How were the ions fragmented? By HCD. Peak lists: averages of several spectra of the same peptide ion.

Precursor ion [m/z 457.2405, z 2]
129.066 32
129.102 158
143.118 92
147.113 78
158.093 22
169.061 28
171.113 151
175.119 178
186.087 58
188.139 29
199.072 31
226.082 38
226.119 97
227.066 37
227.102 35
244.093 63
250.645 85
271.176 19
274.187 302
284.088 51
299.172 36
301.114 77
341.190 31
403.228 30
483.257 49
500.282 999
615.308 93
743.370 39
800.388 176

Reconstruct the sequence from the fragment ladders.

The precursor sits at m/z 457.2405 with charge 2+, so the neutral mass is 912.466 Da.

y ladder (C-terminus first), start = water + proton (19.018):
y1 175.119: +156.101 = R
y2 274.187: +99.068 = V
y3 403.228: +129.041 = E
y4 500.282: +97.054 = P
y5 615.308: +115.026 = D
y6 743.370: +128.062 = Q
y7 800.388: +57.018 = G
MH+ minus the last y ion: 113.09 = L/I

From a start of one proton (1.007), the b ions read from the N-terminal end:
b2 171.113: +170.106 = perhaps A + V, or G + L/I (order unknown)
b3 299.172: +128.059 = Q

For the matched peptide, LGQDPEVR, the calculated mass is 912.466 Da. The masses do not tell L from I, so that choice is not read from the ladders.

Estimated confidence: high, 99%
Fragment ions: y4 500.282 | y2 274.187 | y1 175.119 | y7 800.388 | b2 171.113 | y5 615.308 | a2 143.118 | y4^2+ 250.645 | internal-GQD 301.114 | internal-QD 244.093 | internal-GQ 186.087 | y4-NH3 483.257 | y6 743.370 | b3 299.172 | internal-PE 227.102 | y3 403.228 | y1-NH3 158.093 | a3 271.176